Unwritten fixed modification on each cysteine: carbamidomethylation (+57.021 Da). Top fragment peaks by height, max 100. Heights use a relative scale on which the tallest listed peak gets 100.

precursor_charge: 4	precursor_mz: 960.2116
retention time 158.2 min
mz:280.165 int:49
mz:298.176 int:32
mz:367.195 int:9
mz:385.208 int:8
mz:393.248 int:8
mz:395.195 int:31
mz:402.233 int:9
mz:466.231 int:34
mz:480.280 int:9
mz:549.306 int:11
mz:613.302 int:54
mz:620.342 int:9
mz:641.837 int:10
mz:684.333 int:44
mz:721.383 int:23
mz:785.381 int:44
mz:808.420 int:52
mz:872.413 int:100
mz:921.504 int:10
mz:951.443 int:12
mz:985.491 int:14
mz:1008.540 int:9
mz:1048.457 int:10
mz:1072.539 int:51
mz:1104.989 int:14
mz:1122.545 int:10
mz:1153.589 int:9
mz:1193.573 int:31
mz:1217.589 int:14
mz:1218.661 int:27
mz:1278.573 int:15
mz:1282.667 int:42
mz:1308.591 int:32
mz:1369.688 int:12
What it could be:
1. FATNFYQHLADSKNDNDNIFLSPLSISTAFAM(ox)TK	90%
Mods: oxidation on M32 | Formula: C172H257N43O55S | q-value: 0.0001
What each peak is:
internal-LSP-H2O	280.17
internal-LSP	298.18
internal-SPLS	385.21
y3	395.20
y4-CH4SO	402.23
y4	466.23
y5	613.30
y6-CH4SO	620.34
y12++	641.84
y6	684.33
y7-CH4SO	721.38
y7	785.38
y8-CH4SO	808.42
y8	872.41
y9-CH4SO	921.50
y9	985.49
b18++	1048.46
y10	1072.54
b19++	1104.99
b9	1122.55
b10	1193.57
y12-CH4SO	1218.66
b22++	1278.57
y12	1282.67
b11	1308.59
y13	1369.69

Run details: The protease used was trypsin. Data acquired on Q Exactive Plus.